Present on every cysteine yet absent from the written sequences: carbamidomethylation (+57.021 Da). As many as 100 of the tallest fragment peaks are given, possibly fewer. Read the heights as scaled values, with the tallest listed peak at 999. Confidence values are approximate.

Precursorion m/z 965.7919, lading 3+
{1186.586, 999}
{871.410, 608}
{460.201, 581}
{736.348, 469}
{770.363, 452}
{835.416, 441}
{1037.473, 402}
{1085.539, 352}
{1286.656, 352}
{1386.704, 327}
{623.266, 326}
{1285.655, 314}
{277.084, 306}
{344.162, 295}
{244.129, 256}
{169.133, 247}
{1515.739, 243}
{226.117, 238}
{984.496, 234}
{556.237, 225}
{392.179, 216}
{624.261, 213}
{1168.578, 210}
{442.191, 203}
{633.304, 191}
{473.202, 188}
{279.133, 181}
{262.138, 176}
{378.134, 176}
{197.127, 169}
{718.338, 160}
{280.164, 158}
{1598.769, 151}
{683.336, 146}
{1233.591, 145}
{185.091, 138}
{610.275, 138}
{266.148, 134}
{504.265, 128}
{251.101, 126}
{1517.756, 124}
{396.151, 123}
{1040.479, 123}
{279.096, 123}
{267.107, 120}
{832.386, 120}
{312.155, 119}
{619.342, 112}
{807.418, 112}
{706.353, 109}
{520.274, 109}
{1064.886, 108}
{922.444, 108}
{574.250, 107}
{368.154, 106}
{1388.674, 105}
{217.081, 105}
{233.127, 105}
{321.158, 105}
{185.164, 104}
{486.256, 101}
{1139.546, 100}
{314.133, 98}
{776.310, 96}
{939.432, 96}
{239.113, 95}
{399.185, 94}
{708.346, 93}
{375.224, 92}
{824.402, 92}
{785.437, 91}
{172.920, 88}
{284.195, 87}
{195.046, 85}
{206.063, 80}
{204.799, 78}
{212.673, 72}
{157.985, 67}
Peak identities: 262.138 y2 +DK, 375.224 y3 +L, 504.265 y4 +E, 633.304 y5 +E, 770.363 y6 +H, 871.410 y7 +T, 984.496 y8 +L, 1085.539 y9 +T, 1186.586 y10 +T, 1285.655 y11 +V, 1386.704 y12 +T, 1515.739 y13 +E, 217.081 b2 +TD, 460.201 b4 +KD, 623.266 b5 +Y, 736.348 b6 +L, 835.416 b7 +V, 922.444 b8 +S, 1037.473 b9 +D, 1233.591 b11 +PV, 244.129 y2-H2O, 486.256 y4-H2O, 1168.578 y10-H2O, 442.191 b4-H2O, 718.338 b6-H2O, 807.418 a7, 169.133 int. PV-CO, 197.127 int. PV, 239.113 int. TH, 251.101 int. DY-CO, 267.107 int. HE, 277.084 int. M[Oxidation]E, 279.096 int. DY, 312.155 int. DPV, 344.162 int. PVM[Oxidation], 368.154 int. THE, 378.134 int. M[Oxidation]ET, 392.179 int. DYL, 396.151 int. HEE, 399.185 int. VSDP, 473.202 int. PVM[Oxidation]E, 520.274 int. KDYL, 574.250 int. PVM[Oxidation]ET, 1286.656 y11+i
Possible sequences:
#1 TDKDYLVSDPVM[Oxidation]ETVTTLTHEELDK - 0.99
Modified residues: oxidation on M12 | Calculated monoisotopic mass: 2894.3743 Da | Precursor error: -7.1 ppm | Cleavages seen: 20 of 24 | Source protein: Peptidase (Fjoh_1097, A5FKZ1) | Species: Flavobacterium johnsoniae | Residues whose order the peaks leave open: T1-D2, K3-D4, P10-V11, D24-K25

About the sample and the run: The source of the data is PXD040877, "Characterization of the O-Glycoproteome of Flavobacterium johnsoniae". The biological source of the sample is Flavobacterium johnsoniae UW101. Conditions of this sample: strain: UW101; material: soluble fraction; extract: SDS-PAGE gel bands, trypsin digest. Enzyme: trypsin. These spectra were measured on Orbitrap Fusion Lumos.